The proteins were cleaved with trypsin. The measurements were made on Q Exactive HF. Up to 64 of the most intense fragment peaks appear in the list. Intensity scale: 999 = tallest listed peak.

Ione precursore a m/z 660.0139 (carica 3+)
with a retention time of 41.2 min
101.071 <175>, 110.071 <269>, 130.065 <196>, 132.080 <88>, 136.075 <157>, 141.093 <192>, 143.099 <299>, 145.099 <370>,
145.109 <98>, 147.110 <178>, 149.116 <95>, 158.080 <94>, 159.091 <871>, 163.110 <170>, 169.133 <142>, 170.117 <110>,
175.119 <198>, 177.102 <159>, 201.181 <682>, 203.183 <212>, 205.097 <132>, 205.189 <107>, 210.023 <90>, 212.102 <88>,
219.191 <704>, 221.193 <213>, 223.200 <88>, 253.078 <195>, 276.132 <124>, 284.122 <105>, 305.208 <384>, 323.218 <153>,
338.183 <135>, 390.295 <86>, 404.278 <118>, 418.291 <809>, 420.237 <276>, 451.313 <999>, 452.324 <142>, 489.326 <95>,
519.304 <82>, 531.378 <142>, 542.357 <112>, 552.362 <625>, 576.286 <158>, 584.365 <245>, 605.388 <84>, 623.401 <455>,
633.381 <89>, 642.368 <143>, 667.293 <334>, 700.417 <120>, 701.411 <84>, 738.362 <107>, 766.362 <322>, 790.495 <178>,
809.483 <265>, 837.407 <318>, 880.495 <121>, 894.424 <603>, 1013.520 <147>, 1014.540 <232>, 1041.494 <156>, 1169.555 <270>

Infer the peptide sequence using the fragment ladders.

Precursor record: m/z 660.0139 | charge 3+ | neutral mass 1977.020 Da.

y ladder from the C-terminus, baseline water + proton = 19.018:
y1 451.313: +432.295 = K(+304.21)
y2 552.362: +101.049 = T
y3 623.401: +71.039 = A
y4 809.483: +186.082 = W
From the last y ion to the intact peptide (MH+): 1168.54 = an unresolved gap

b ladder as read from the N-terminus, with a proton (1.007) as the base:
b1 420.237: +419.230 = D with the terminal +304.21
b3 667.293: +247.056 = perhaps C(+57.02) + S (order unknown)
b4 766.362: +99.069 = V
b5 837.407: +71.045 = A
b6 894.424: +57.017 = G
b7 1041.494: +147.070 = F
b8 1169.555: +128.061 = Q

That gives [iTRAQ8plex]-D{247.056}VAGFQWATK[iTRAQ8plex]; these steps do not settle the rest.

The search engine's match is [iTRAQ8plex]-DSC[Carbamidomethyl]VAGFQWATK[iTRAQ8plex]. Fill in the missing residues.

SC[Carbamidomethyl] weighs 247.063, for the gap of 247.056.
The peptide's calculated mass is 1977.024 Da.

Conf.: 99%
Identified fragments: y1 = 451.31 | y2 = 552.36 | y3 = 623.40 | y4 = 809.48 | b1 = 420.24 | b3 = 667.29 | b4 = 766.36 | b5 = 837.41 | b6 = 894.42 | b7 = 1041.49 | b8 = 1169.56 | y3-H2O = 605.39 | int AGF = 276.13 | Q immonium = 101.07 | W immonium = 159.09 | intact tag = 305.21